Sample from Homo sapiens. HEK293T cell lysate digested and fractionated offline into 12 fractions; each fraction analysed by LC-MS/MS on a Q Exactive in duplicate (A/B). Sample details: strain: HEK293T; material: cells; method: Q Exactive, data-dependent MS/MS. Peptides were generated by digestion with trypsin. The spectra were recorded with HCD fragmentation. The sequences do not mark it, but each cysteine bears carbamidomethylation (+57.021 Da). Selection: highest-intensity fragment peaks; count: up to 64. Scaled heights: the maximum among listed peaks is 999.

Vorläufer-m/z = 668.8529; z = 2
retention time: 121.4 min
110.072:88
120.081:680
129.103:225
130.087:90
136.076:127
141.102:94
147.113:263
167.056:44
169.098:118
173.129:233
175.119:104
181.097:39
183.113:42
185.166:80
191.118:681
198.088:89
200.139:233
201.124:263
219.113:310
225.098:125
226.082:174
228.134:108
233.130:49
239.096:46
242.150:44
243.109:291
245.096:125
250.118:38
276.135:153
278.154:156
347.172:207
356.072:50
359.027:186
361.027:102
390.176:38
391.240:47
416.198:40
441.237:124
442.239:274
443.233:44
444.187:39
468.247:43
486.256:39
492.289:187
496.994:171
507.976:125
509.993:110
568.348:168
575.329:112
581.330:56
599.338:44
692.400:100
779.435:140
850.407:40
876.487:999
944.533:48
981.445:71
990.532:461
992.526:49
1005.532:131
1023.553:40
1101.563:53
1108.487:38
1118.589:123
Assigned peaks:
mz,ion
120.081,immonium F
129.103,y1-H2O
130.087,y1-NH3
147.113,y1
173.129,TV-CO internal
183.113,TV-H2O internal
191.118,a2
201.124,TV internal
219.113,b2
243.109,QN internal
276.135,FQ internal
278.154,y2
347.172,b3
390.176,FQN internal
391.240,y3
444.187,b4-NH3
486.256,PSTVT internal
492.289,y4
599.338,PSTVTL internal
692.400,y6
779.435,y7
876.487,y8
990.532,y9
1101.563,y10-NH3
1118.589,y10
Sequences that fit:
* AFQNPSTVTLMK (confidence 0.99)
Monoisotopic mass: 1335.6857 Da
Mass error: +4.2 ppm
Matched intensity: 61%
Order not fixed by the main ion series: A1-F2, T7-V8